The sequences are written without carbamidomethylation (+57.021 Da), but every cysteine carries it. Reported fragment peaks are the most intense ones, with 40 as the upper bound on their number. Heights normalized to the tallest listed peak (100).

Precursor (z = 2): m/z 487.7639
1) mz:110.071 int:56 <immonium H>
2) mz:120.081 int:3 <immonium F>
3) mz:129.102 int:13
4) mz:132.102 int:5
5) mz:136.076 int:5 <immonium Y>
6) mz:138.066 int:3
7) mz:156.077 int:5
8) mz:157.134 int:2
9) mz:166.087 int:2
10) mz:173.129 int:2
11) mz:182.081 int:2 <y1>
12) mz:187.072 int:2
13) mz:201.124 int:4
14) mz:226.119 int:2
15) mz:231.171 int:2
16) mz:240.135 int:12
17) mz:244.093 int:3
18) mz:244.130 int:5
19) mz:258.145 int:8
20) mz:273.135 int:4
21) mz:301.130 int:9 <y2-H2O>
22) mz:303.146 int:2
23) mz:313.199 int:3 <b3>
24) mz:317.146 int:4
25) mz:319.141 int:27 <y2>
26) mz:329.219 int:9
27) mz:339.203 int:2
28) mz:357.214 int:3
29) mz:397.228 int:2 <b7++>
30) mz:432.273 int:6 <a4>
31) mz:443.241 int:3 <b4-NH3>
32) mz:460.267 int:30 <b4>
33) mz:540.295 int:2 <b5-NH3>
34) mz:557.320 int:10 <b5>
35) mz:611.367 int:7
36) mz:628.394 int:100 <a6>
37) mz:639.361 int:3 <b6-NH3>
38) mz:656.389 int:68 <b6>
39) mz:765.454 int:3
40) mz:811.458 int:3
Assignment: RGVFPVHY
ID confidence: firm
Monoisotopic mass: 973.5134 Da | Mass error: -0.1 ppm | Bond coverage: 5 of 7 | From protein: Pyruvate kinase (pyk-1, B7WNA0) | Location: 849-856 | Species: Caenorhabditis elegans | Measured neutral mass: 973.513 Da | Residues the ladder does not order: R1-V3

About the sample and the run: Origin (species): Caenorhabditis elegans. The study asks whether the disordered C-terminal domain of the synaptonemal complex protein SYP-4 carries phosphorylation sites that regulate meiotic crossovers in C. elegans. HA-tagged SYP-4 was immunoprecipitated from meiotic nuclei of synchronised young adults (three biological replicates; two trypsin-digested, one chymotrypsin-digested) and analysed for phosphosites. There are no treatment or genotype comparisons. Sample details: strain: syp-4::ha(ie29); gfp::cosa-1(meIs8); genotype: HA-tagged SYP-4, GFP-tagged COSA-1; material: meiotic nuclei from germline; time: young adult (48 hours after L1); medium: peptone-enriched nematode growth medium with E. coli OP50; treatment: bait: anti-HA antibody (SYP-4::HA); extract: anti-HA immunoprecipitation, in-gel digestion. The digestion used chymotrypsin.